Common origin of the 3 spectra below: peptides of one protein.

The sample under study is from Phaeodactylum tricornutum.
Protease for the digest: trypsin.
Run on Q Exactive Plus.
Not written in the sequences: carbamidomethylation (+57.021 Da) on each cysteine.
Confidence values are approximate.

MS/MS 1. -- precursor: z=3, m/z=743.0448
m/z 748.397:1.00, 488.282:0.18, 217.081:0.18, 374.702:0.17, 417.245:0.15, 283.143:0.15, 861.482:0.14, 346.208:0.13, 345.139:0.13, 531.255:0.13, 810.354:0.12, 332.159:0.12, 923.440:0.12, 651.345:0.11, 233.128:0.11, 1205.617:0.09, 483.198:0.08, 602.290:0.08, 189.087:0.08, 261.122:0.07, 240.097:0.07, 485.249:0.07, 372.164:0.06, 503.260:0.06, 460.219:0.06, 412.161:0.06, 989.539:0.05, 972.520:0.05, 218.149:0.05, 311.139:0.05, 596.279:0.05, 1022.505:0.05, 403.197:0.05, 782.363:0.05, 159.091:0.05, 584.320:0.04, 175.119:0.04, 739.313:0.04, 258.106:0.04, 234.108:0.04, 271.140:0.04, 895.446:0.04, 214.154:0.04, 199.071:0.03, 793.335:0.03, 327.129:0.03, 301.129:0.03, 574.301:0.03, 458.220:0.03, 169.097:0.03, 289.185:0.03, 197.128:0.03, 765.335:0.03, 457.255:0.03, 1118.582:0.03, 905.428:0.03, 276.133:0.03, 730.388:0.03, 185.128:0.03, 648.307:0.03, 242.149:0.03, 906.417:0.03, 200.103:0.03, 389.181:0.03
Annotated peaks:
218.149 → y(2) +AK
289.185 → y(3) +A
346.208 → y(4) +G
417.245 → y(5) +A
488.282 → y(6) +A
651.345 → y(7) +Y
748.397 → y(8) +P
374.702 → y(8)++
861.482 → y(9) +L
989.539 → y(10) +Q
1118.582 → y(11) +E
1205.617 → y(12) +S
311.139 → b(2) +YF
739.313 → b(6)
810.354 → b(7) +A
923.440 → b(8) +L
1022.505 → b(9) +V
972.520 → y(10)-NH3
793.335 → b(7)-NH3
905.428 → b(8)-H2O
906.417 → b(8)-NH3
283.143 → a(2)
782.363 → a(7)
895.446 → a(8)
185.128 → internal AL
189.087 → internal SE-CO
199.071 → internal SE-H2O
200.103 → internal AAG
214.154 → internal QL-CO
217.081 → internal SE
233.128 → internal PY-CO
240.097 → internal EQ-H2O
242.149 → internal QL
258.106 → internal EQ
261.122 → internal PY
271.140 → internal AAGA
276.133 → internal FQ
301.129 → internal GGW
327.129 → internal SEQ-H2O
332.159 → internal PYA
345.139 → internal SEQ
372.164 → internal GGWA
403.197 → internal PYAA
458.220 → internal SEQL
460.219 → internal PYAAG
531.255 → internal PYAAGA
159.091 → imm W
Best match: YFQGGWALVSEQLPYAAGAAK 0.99

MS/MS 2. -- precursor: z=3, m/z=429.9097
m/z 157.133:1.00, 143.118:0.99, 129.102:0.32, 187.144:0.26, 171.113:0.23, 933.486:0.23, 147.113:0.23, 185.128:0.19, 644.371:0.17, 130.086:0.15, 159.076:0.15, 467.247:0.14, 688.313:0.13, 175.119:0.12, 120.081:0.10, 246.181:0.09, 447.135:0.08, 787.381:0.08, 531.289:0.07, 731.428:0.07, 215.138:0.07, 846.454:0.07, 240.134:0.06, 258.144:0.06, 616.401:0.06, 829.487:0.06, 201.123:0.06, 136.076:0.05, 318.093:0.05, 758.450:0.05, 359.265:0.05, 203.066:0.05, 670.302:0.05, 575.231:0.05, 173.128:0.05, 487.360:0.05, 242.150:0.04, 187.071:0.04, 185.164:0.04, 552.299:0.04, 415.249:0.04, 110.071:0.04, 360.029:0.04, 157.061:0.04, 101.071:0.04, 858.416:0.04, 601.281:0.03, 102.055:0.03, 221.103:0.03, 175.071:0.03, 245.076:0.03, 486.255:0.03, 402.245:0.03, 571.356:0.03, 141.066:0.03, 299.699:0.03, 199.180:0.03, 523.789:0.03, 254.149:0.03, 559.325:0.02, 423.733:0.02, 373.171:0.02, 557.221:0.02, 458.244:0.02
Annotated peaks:
147.113 → y(1) +K
246.181 → y(2) +V
359.265 → y(3) +I
487.360 → y(4) +K
616.401 → y(5) +E
731.428 → y(6) +D
846.454 → y(7) +D
423.733 → y(7)++
933.486 → y(8) +S
467.247 → y(8)++
523.789 → y(9)++ +L
552.299 → y(10)++ +G
185.128 → b(2) +AL
242.150 → b(3) +G
129.102 → y(1)-H2O
130.086 → y(1)-NH3
299.699 → y(5)-H2O++
458.244 → y(8)-H2O++
157.133 → a(2)
240.134 → internal GLS-H2O
258.144 → internal GLS
318.093 → internal SDD
373.171 → internal DEK
447.135 → internal SDDE
486.255 → internal DEKI
102.055 → imm E
Best match: ALGLSDDEKIVK 0.99

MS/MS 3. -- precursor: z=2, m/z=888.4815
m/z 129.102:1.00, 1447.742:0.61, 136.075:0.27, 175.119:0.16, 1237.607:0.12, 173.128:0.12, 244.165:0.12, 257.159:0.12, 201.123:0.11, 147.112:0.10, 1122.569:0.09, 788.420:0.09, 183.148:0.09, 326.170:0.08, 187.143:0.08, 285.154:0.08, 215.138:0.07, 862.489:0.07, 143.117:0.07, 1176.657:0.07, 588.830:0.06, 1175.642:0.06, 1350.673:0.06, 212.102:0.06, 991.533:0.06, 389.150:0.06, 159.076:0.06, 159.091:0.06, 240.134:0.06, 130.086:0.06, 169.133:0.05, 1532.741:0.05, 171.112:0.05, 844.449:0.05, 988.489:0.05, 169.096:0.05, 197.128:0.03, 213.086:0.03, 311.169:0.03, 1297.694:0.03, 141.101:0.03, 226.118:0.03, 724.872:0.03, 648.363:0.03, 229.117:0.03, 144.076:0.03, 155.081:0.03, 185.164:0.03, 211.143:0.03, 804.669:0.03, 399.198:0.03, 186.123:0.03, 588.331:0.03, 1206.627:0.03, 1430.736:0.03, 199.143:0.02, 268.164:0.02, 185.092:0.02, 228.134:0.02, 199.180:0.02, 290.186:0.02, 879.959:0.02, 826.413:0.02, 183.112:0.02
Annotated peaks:
175.119 → y(1) +R
648.363 → y(6)
862.489 → y(8) +TI
991.533 → y(9) +E
1122.569 → y(10) +M
1237.607 → y(11) +D
1350.673 → y(12) +L
1447.742 → y(13) +P
788.420 → y(14)++ +K
201.123 → b(2) +SL
1430.736 → y(13)-NH3
183.112 → b(2)-H2O
173.128 → a(2)
879.959 → precursor-NH3++
326.170 → internal PLD
Best match: SLKPLDMETITTSLAR 0.99

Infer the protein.
Transketolase-like pyrimidine-binding domain-containing protein (PTTT1_LOCUS10508, A0A8J9SH34).

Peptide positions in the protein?
YFQGGWALVSEQLPYAAGAAK (141-161), ALGLSDDEKIVK (168-179), SLKPLDMETITTSLAR (663-678).

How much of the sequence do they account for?
Sequence coverage: 49/753 residues, 7%.